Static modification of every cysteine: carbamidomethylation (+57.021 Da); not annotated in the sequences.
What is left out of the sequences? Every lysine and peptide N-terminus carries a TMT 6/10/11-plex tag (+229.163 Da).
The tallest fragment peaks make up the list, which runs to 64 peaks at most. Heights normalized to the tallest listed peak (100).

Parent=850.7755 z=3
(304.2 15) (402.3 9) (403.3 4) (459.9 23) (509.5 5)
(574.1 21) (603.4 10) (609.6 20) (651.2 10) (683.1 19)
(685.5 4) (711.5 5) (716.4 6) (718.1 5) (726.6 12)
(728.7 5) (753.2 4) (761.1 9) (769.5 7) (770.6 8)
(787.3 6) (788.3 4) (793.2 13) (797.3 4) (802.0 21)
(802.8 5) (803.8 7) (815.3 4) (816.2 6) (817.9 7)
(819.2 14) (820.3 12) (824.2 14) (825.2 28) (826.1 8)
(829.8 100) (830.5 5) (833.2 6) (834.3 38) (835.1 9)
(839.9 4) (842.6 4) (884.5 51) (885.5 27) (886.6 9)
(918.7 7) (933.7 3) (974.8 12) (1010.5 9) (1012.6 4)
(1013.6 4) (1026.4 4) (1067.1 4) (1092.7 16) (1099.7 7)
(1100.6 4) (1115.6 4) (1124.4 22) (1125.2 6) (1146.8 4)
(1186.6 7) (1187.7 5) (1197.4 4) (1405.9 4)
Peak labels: {"y2": 304.2, "y5": 603.4, "y6": 716.4, "y8": 884.5, "y9": 1012.6, "y10": 1099.7, "y11": 1186.6, "b4": 918.7, "b4++": 459.9, "b5++": 509.5, "b6": 1146.8, "b6++": 574.1, "b7++": 609.6, "b8++": 683.1, "b9++": 726.6, "b11++": 834.3, "b14++": 974.8, "b15++": 1010.5, "b17++": 1124.4, "y7-H2O": 769.5, "b10-H2O++": 761.1, "b11-H2O++": 825.2, "b3++ or y3-NH3": 402.3, "y8 isotope": 885.5, "y10 isotope": 1100.6, "y11 isotope": 1187.7}
Peptide matches:
#1 KTDDVEAM[Oxidation]SSQPALALDER: very strong
Modified residues: oxidation on M8 | Chemical formula: C101[13C]8H182N26[15N]2O39S | Mass error: -0.1 ppm | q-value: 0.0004 | Source protein: Microtubule-associated protein 1B (MAP1B, P46821) | Organism: Homo sapiens

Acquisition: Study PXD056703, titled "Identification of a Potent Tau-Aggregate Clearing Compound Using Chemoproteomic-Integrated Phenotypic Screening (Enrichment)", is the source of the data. The material is from Homo sapiens. The sample: strain: SH-SY5Y; material: cell lysate; extract: streptavidin enrichment of probe-labelled proteins. The sample was digested using trypsin. Spectra from Orbitrap Fusion Lumos, fragmentation method CID. MS2 resolution: low (0.5 m/z tolerance).